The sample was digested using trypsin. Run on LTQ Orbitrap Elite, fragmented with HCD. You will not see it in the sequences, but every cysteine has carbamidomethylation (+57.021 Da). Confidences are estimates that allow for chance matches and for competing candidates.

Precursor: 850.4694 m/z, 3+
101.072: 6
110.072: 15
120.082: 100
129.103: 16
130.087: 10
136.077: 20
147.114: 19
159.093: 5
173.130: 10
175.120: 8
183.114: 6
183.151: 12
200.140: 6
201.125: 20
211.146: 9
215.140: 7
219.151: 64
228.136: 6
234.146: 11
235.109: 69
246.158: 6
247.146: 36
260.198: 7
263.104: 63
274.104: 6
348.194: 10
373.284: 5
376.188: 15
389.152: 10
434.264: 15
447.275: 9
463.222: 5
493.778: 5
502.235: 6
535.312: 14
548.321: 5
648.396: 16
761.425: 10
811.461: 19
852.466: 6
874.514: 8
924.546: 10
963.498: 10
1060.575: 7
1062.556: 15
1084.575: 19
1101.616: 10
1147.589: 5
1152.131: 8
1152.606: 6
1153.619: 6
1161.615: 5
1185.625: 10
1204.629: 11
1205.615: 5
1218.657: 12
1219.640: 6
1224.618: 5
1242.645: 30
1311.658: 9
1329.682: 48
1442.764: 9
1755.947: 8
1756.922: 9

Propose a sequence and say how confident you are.
FVTPIVHPNINLGSGEICLDILK
Assignment confidence: 0.99
Other candidates: n/a

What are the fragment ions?
  110.072 Imm-H
  120.082 Imm-F
  129.103 y1-H2O
  130.087 y1-NH3
  147.114 y1
  219.151 a2
  247.146 b2
  260.198 y2
  274.104 internal SGE
  348.194 b3
  373.284 y3
  389.152 internal CLD
  447.275 internal PIVH
  502.235 internal ICLD
  761.425 y6
  874.514 y7
  1060.575 y9
  1101.616 y20^2
  1152.131 y21^2
  1204.629 y11
  1755.947 y16

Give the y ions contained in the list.
y1, y2, y3, y6, y7, y9, y11, y16, y20 and y21.

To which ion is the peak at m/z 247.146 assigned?
For m/z 247.146, the assignment is b2: the first 2 residues (FV), charge 1+.

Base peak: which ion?
Ion Imm-F is the peak at m/z 120.082: the immonium ion of phenylalanine.

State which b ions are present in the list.
b2 and b3.